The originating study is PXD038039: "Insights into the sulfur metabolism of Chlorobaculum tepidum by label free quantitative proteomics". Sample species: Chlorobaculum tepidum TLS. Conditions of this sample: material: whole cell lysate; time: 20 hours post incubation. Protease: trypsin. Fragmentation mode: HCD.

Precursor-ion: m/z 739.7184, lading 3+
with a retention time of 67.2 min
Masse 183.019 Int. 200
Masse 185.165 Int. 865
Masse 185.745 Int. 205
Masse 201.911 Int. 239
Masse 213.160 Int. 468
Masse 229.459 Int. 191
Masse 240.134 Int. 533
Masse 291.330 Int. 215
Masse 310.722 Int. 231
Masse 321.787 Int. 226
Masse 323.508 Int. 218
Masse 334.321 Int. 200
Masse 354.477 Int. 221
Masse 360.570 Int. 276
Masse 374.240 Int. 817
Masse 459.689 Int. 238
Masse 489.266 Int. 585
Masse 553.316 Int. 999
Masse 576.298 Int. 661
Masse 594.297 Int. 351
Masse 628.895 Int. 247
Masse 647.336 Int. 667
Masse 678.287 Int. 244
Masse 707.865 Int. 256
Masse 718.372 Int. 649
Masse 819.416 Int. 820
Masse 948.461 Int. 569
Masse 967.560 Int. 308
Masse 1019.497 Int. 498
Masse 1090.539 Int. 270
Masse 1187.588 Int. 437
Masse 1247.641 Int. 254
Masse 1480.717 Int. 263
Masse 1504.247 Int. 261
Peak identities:
| m/z | ion |
|---|---|
| 374.240 | y4 |
| 489.266 | y5 |
| 576.298 | y6 |
| 647.336 | y7 |
| 718.372 | y8 |
| 819.416 | y9 |
| 948.461 | y10 |
| 1019.497 | y11 |
| 1090.539 | y12 |
| 1187.588 | y13 |
| 594.297 | y13^2 |
| 213.160 | b2 |
| 185.165 | a2 |
| 240.134 | APA internal |
Best candidate: LVM(ox)KDDKIAPAAETAASN(deam)GAVK (confidence 98%)
PTMs: oxidation on M3 and deamidation on N18; Elemental formula: C94H161N25O34S; Precursor mass error: -1.1 ppm; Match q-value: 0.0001; Observed mass: 2216.133 Da